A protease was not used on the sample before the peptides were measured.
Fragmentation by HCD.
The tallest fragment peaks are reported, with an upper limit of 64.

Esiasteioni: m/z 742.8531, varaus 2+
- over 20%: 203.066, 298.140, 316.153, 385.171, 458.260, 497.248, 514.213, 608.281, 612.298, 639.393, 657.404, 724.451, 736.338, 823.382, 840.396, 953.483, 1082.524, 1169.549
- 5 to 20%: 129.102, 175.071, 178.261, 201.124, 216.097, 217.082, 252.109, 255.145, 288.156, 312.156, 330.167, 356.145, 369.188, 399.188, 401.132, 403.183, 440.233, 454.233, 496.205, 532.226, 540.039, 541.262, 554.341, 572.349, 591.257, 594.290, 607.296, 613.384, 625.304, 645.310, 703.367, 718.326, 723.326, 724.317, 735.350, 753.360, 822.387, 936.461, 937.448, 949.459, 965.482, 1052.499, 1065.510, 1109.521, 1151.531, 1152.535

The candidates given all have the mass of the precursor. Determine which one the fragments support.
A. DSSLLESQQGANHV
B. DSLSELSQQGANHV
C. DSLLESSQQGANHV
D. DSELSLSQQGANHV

B
Compare the matched b and y ions: 11 for A, 14 for B, 11 for C and 11 for D.

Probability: 99%
Annotated peaks:
255.145 y_2+
369.188 y_3+
497.248 y_5+
625.304 y_6+
753.360 y_7+
840.396 y_8+
953.483 y_9+
1082.524 y_10+
1169.549 y_11+
203.066 b_2+
316.153 b_3+
403.183 b_4+
532.226 b_5+
645.310 b_6+
608.281 y_6-NH3+
736.338 y_7-NH3+
822.387 y_8-H2O+
823.382 y_8-NH3+
936.461 y_9-NH3+
1065.510 y_10-NH3+
1151.531 y_11-H2O+
1152.535 y_11-NH3+
298.140 b_3-H2O+
385.171 b_4-H2O+
514.213 b_5-H2O+
175.071 a_2+
288.156 a_3+
201.124 SL internal
216.097 SQ internal
217.082 SE internal
252.109 NH internal
312.156 LSE-H2O internal
330.167 LSE internal